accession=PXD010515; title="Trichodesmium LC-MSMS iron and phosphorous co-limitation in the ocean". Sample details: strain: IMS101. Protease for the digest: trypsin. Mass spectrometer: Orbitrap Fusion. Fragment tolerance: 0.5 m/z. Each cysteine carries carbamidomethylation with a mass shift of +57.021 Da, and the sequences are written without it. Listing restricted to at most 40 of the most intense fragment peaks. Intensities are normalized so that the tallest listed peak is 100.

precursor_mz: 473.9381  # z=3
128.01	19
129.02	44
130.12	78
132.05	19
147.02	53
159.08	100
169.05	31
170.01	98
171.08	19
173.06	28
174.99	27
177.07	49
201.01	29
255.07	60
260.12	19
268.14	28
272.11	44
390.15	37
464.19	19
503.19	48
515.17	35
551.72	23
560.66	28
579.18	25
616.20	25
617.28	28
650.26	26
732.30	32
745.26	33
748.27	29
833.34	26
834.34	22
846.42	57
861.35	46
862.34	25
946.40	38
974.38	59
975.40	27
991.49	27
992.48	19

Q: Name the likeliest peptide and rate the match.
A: WLETTRPYLLK
Certainty: confident

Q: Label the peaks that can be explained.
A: imm W (159.08) | y1+ (147.02) | y1-H2O+ (129.02) | a2+ (272.11) | y10++ (617.28) | y9++ (560.66) | y8+ (991.49) | y2+ (260.12) | y8+ 13C (992.48)

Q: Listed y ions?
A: y1, y2, y8, y9 and y10.

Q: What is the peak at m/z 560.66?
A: m/z 560.66 is labelled y9++, which refers to the last 9 residues (ETTRPYLLK), charge 2+.

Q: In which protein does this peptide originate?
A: DUF1092 family protein (Tery_3687, Q10YC6), residues 204 to 214.